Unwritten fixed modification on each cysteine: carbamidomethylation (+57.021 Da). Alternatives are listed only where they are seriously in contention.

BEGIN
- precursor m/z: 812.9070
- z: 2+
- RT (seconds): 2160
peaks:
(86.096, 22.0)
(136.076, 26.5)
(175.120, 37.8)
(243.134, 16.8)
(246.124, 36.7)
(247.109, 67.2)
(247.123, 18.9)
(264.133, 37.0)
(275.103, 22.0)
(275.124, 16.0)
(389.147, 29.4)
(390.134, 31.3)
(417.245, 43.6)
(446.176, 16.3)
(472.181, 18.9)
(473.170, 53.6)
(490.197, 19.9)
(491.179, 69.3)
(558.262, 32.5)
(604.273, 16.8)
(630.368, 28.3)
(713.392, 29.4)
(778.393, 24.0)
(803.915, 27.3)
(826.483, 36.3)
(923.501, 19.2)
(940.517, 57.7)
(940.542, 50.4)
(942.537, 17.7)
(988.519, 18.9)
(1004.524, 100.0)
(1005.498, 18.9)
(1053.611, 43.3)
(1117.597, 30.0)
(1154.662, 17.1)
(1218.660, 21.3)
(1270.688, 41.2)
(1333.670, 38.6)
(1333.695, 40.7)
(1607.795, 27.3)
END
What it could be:
#1 QYDTINLM[Oxidation]NVLER: secure
Molecular formula: C69H113N19O24S
Precursor mass error: +4.2 ppm
Cleavages seen: 7 of 12
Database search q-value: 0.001
Peak annotations:
1004.524 y(8)+
491.179 b(4)-NH3+
940.517 y(8)-CH4SO+
417.245 y(3)+
1053.611 y(9)-CH4SO+
1333.670 y(11)+
175.120 y(1)+
264.133 a(2)+
826.483 y(7)-CH4SO+
390.134 b(3)-NH3+
1117.597 y(9)+
389.147 b(3)-H2O+
713.392 y(6)-CH4SO+
630.368 y(5)+
803.915 parent-H2O++
136.076 Imm-Y
86.096 Imm-L/I
275.103 b(2)-NH3+
1218.660 y(10)+
490.197 b(4)-H2O+
1154.662 y(10)-CH4SO+
604.273 b(5)-NH3+
243.134 internal LE

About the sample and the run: Sample species: Schistosoma haematobium. Sample conditions: run type: fraction series; strain: Egyptian strain; extract: OFFGEL fraction, trypsin digest; fraction: 6. The protease here was trypsin. Which instrument? TripleTOF 5600.